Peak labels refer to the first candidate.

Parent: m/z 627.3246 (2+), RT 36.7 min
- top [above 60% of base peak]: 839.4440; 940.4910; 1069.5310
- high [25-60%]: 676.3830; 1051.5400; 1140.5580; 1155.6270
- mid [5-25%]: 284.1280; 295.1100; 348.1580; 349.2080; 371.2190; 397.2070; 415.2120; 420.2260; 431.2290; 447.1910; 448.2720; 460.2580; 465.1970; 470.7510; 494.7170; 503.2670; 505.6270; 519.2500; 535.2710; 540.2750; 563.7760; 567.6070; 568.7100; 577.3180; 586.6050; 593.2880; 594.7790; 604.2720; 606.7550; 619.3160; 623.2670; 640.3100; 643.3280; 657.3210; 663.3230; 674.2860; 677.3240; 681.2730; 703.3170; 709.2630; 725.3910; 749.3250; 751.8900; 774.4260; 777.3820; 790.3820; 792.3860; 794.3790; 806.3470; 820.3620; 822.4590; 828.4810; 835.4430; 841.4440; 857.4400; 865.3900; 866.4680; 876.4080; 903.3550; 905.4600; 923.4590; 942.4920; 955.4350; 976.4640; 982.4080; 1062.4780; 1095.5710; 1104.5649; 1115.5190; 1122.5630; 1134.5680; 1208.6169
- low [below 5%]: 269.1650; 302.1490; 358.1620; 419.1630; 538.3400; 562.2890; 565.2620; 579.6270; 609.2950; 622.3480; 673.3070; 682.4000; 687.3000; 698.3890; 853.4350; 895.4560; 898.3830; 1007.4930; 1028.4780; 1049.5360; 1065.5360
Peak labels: 349.21 -> y3, 397.21 -> b4-H2O, 415.21 -> b4, 420.23 -> y7^2, 448.27 -> y4, 465.20 -> int. AETY, 470.75 -> y8^2, 535.27 -> y9^2, 577.32 -> y5, 676.38 -> y6, 839.44 -> y7, 905.46 -> b8, 923.46 -> y8-NH3, 940.49 -> y8, 1051.54 -> y9-H2O, 1069.53 -> y9, 1122.56 -> y10-H2O, 1140.56 -> y10
Candidate peptides: {"IAETYVEVTTK": "high"}
PTMs: none
Chemical formula: C56H92N12O20
Calculated mass: 1252.6551 Da
Precursor mass error: -16.3 ppm
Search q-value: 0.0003
Neutral mass: 1252.635 Da

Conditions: The digesting enzyme was trypsin. The experiment used timsTOF Pro as its mass spectrometer.